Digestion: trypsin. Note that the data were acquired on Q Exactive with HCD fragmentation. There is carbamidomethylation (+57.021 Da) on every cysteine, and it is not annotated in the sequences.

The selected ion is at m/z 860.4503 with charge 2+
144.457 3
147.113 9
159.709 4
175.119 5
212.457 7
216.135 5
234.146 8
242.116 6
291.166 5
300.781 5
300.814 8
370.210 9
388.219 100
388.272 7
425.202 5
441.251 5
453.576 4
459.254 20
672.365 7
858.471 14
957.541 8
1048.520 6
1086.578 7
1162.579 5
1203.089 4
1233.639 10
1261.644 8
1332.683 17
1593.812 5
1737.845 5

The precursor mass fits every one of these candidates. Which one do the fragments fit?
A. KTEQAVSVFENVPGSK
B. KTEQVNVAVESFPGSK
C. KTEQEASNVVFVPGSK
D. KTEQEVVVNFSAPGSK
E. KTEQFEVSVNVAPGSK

Option E: KTEQFEVSVNVAPGSK. The b and y ions that match come to 6 for A, 6 for B, 6 for C, 8 for D and 14 for E.

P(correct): 99%
Ions assigned: 147.113 (y1); 216.135 (y2-H2O); 234.146 (y2); 242.116 (int PGS); 291.166 (y3); 370.210 (y4-H2O); 388.219 (y4); 441.251 (y5-H2O); 459.254 (y5); 672.365 (y7); 858.471 (y9); 957.541 (y10); 1048.520 (b9); 1086.578 (y11); 1162.579 (b10); 1233.639 (y12); 1261.644 (b11); 1332.683 (b12)